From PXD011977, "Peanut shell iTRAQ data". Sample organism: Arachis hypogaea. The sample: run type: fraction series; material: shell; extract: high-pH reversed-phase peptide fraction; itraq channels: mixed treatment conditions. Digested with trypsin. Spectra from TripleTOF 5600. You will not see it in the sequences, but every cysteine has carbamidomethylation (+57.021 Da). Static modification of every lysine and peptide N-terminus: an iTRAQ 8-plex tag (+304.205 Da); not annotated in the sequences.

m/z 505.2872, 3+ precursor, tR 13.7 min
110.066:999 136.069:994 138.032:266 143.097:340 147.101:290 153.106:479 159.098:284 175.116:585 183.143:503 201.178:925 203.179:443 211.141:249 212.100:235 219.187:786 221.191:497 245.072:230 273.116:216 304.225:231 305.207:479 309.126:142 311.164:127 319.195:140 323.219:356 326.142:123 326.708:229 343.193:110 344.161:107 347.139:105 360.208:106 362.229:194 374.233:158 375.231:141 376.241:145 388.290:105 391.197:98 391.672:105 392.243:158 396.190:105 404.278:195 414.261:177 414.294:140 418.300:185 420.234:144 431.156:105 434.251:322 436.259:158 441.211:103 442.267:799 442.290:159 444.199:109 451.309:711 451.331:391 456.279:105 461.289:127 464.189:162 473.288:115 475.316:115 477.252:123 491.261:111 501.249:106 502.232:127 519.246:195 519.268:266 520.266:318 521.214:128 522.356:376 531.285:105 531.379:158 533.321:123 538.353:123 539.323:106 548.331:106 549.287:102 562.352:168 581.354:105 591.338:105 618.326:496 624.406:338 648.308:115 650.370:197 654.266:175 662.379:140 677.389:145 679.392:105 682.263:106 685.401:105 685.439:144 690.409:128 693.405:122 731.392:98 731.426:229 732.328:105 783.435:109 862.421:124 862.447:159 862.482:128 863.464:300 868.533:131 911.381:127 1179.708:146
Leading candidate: HPLMIVGTADR, probability 99%
PTMs: only the fixed ones | Calculated mass: 1512.8389 Da | Share of listed intensity explained: 18% | Backbone bonds with an ion: 7 of 10
Fragment assignments: 175.12 (y1), 273.12 (y2-NH3), 305.21 (whole tag), 326.71 (b3++), 344.16 (y3-NH3), 442.27 (b1), 501.25 (y5-H2O), 502.23 (y5-NH3), 519.25 (y5), 539.32 (b2), 618.33 (y6), 624.41 (a3), 731.39 (y7), 783.44 (b4), 862.45 (y8)